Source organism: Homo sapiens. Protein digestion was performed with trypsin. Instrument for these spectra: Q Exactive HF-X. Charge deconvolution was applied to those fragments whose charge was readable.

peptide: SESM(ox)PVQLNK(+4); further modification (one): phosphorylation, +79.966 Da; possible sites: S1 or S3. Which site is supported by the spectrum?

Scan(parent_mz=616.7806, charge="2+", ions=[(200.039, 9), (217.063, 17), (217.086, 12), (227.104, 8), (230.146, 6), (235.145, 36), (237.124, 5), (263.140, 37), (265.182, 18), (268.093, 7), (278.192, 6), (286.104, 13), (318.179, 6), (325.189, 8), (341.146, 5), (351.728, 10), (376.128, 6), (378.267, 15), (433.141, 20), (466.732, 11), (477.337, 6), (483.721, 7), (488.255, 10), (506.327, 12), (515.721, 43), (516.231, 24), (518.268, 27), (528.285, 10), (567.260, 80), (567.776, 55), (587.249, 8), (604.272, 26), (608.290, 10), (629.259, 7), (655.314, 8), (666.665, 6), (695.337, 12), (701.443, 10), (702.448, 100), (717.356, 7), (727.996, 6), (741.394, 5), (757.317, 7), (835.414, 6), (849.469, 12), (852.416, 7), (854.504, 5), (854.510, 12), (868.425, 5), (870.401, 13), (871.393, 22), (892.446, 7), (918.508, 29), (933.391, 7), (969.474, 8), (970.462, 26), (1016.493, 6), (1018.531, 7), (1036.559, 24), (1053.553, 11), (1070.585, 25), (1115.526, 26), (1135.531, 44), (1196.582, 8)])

Position of the modification: S3. Written out: SES(ph)M(ox)PVQLNK(+4). Compatible with b2 at 217.086 and y8 at 1016.493: S3. Not compatible: S1.

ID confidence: fairly confident
Interpreted peaks: {"y2": 265.182, "y3": 378.267, "y4": 506.327, "y6": 702.448, "y6++": 351.728, "y8": 1016.493, "b2": 217.086, "y8-H3PO4": 918.508, "b3-H3PO4": 286.104, "b4-H3PO4": 433.141, "b6-H3PO4": 629.259, "b7-H3PO4": 757.317, "b8-H3PO4": 870.401, "int. PVQ": 325.189}